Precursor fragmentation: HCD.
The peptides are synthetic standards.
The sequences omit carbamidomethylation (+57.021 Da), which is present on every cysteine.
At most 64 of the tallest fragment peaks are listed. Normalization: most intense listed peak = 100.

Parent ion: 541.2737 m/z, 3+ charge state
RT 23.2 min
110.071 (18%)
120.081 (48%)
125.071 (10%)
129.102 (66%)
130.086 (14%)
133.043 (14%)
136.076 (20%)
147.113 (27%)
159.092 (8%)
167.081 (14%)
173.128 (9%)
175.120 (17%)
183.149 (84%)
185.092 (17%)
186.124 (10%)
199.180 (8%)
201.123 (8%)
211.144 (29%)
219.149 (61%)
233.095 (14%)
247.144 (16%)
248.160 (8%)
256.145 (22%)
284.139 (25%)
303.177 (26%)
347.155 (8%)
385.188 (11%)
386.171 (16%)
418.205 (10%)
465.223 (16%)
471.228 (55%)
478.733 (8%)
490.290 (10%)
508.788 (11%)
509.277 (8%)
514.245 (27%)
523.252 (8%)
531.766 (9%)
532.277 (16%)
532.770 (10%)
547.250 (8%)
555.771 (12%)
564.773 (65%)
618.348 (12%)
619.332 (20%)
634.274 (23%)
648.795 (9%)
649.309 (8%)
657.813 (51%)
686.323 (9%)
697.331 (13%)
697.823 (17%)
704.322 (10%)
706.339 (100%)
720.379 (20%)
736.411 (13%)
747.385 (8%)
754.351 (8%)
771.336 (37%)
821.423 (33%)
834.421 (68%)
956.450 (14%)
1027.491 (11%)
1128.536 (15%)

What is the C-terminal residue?
That is arginine (R).

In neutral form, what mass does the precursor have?
(m/z − 1.00728) × 3 = 1620.799 Da.

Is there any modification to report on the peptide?
No, there is none to report.

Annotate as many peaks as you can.
imm(H) = 110.071 | imm(W) = 159.092 | y1 = 175.120 | a2 = 183.149 | internal-GK = 186.124 | b2 = 211.144 | internal-PW-CO = 256.145 | internal-PW = 284.139 | y3 = 303.177 | internal-PWT = 385.188 | y7^2+ = 386.171 | y4 = 418.205 | y13^3+ = 471.228 | y9^2+ = 478.733 | y10^2+ = 514.245 | y5 = 547.250 | y11-H2O^2+ = 555.771 | y11^2+ = 564.773 | y6 = 634.274 | y12-NH3^2+ = 649.309 | y12^2+ = 657.813 | y13-H2O^2+ = 697.331 | y13-NH3^2+ = 697.823 | y13^2+ = 706.339 | y7 = 771.336 | y9 = 956.450 | y10 = 1027.491 | y11 = 1128.536

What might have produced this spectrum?
PLPWTAGKHSEDGAR
Conf.: 0.99
Alternative assignments: n/a